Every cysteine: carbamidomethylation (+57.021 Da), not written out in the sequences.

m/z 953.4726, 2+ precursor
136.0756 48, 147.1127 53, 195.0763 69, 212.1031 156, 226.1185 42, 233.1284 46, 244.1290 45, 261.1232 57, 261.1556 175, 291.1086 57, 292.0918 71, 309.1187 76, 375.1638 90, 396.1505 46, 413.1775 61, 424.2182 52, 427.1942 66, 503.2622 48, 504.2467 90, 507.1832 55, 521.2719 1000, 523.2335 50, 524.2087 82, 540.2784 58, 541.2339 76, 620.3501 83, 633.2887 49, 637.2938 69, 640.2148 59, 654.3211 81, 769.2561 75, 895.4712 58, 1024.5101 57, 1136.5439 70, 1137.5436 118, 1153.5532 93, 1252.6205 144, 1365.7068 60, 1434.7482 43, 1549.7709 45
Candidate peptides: {"NPNSQIVEEFQVPYNK": "99%"}
Modifications: none
Molecular formula: C85H128N22O28
Calculated mass: 1904.9268 Da
Mass error: +2.0 ppm
Intensity explained: 78%
Neutral mass: 1904.931 Da
Order taken from the database: N1-P2, N3-S4, F10-V12
Ion assignments:
136.0756 48 = imm. Y, 147.1127 53 = y1, 195.0763 69 = b2-NH3, 212.1031 156 = b2, 226.1185 42 = unassigned, 233.1284 46 = internal-PY-CO, 244.1290 45 = y2-NH3, 261.1232 57 = internal-PY, 261.1556 175 = y2, 291.1086 57 = unassigned, 292.0918 71 = unassigned, 309.1187 76 = b3-NH3, 375.1638 90 = internal-PYN, 396.1505 46 = b4-NH3, 413.1775 61 = b4, 424.2182 52 = y3, 427.1942 66 = internal-PNSQ, 503.2622 48 = y4-H2O, 504.2467 90 = y4-NH3, 507.1832 55 = unassigned, 521.2719 1000 = y4, 523.2335 50 = unassigned, 524.2087 82 = b5-NH3, 540.2784 58 = internal-PNSQI, 541.2339 76 = b5, 620.3501 83 = unassigned, 633.2887 49 = unassigned, 637.2938 69 = b6-NH3, 640.2148 59 = unassigned, 654.3211 81 = b6, 769.2561 75 = unassigned, 895.4712 58 = y7, 1024.5101 57 = y8, 1136.5439 70 = unassigned, 1137.5436 118 = unassigned, 1153.5532 93 = y9, 1252.6205 144 = y10, 1365.7068 60 = y11, 1434.7482 43 = unassigned, 1549.7709 45 = unassigned

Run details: Source species: Ursus arctos arctos. Sample details: material: blood plasma (EDTA); extract: 50K MWCO filter permeate. Digestion of the proteins employed trypsin. The instrument was Q Exactive HF, and the fragmentation method was HCD.